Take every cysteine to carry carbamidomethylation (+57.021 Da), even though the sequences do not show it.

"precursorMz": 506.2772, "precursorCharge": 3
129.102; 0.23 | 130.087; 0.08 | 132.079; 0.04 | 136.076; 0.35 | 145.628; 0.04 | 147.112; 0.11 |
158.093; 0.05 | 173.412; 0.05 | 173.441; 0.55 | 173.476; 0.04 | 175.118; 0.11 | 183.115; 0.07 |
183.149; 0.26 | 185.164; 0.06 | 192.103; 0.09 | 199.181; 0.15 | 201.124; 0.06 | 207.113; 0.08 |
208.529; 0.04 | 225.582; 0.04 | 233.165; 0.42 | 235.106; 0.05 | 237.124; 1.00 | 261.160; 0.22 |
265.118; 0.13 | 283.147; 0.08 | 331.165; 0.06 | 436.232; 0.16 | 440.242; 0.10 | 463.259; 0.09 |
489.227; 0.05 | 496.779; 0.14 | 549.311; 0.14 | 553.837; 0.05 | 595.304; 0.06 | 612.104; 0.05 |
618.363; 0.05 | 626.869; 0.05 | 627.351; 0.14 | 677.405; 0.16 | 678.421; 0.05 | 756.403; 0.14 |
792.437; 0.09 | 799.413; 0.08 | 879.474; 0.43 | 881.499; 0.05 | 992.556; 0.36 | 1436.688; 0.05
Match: TYFIISDKIFNR
Estimated confidence: 0.99
Modified residues: none
Chemical formula: C72H109N17O19
Precursor mass error: +0.8 ppm
Intensity explained: 56%
Cleavages seen: 8 of 11
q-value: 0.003
Protein: Uncharacterized protein (HMPREF0397_1798, D5RF13)
Position in protein: 315-326
Taxon: Fusobacterium nucleatum
Precursor neutral mass: 1515.810 Da
Residues whose order the peaks leave open: T1-Y2, F3-I4, F10-N11
Ion assignments:
175.118,y1
436.232,y3
549.311,y4
677.405,y5
792.437,y6
879.474,y7
440.242,y7++
992.556,y8
496.779,y8++
265.118,b2
158.093,y1-NH3
237.124,a2
201.124,int. IS
233.165,int. FI-CO
261.160,int. FI
136.076,imm Y

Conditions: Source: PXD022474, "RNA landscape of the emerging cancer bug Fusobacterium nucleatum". The sample originates from Fusobacterium nucleatum subsp. nucleatum ATCC 23726. Recorded for this sample: strain: ATCC 23726. Digestion was done with trypsin. Which instrument and fragmentation? Orbitrap Fusion and HCD.